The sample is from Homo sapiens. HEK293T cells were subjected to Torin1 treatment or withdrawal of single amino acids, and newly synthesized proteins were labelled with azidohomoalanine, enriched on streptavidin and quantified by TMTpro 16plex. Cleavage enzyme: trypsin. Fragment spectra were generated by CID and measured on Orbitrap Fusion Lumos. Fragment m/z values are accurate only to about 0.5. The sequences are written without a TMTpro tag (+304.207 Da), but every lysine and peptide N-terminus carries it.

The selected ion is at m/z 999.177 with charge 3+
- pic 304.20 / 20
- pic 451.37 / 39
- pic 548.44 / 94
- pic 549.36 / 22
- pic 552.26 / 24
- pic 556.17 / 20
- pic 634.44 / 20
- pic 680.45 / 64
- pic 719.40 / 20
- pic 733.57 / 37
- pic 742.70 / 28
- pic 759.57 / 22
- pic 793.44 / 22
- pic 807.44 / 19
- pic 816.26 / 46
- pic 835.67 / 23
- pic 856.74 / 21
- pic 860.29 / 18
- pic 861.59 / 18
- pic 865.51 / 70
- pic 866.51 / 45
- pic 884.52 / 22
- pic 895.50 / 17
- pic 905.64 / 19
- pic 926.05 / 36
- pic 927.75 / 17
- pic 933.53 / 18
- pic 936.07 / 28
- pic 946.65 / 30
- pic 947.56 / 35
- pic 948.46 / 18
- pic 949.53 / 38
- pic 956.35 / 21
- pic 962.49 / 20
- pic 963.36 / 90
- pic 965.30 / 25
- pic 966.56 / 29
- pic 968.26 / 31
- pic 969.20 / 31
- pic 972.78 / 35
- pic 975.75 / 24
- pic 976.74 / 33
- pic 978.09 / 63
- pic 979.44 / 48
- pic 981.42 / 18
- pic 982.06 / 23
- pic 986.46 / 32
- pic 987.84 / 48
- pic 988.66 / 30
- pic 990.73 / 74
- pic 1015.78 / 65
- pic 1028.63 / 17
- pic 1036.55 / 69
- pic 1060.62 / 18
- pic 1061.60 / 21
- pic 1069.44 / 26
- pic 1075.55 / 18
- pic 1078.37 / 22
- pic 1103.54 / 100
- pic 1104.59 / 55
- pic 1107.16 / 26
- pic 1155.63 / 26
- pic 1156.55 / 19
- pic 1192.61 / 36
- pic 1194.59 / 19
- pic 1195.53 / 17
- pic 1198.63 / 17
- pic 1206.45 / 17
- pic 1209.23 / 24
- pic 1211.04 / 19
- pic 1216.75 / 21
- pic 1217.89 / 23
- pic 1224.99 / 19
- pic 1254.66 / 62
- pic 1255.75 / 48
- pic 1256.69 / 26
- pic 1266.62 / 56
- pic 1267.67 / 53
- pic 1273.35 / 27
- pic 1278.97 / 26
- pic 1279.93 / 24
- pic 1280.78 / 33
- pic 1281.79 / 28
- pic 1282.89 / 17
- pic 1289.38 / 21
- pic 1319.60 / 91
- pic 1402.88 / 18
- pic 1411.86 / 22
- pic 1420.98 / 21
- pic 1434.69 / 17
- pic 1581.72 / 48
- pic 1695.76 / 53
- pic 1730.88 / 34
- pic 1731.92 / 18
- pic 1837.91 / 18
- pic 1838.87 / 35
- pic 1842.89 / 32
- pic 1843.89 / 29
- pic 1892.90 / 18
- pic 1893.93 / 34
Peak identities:
y1+ 451.37
y2+ 548.44
y7+ 1103.54
y7++ 552.26
y8+ 1266.62
b5+ 895.50
b7+ 1155.63
b8+ 1254.66
b11++ 742.70
b12++ 816.26
b13++ 865.51
b14+ 1892.90
b20++ 1273.35
b11-H2O++ 733.57
b15-H2O++ 986.46
y2+ 13C 549.36
y7+ 13C 1104.59
b7+ 13C 1156.55
b8+ 13C 1255.75
y8+ 13C 1267.67
Ranking:
* DPNTYFIVGTAM[+15.9949]VYPEEAEPK (confidence 90%)
Modified residues: oxidation on M12
Elemental formula: C124[13C]14H209N25[15N]4O42S
Backbone bonds with an ion: 9 of 20
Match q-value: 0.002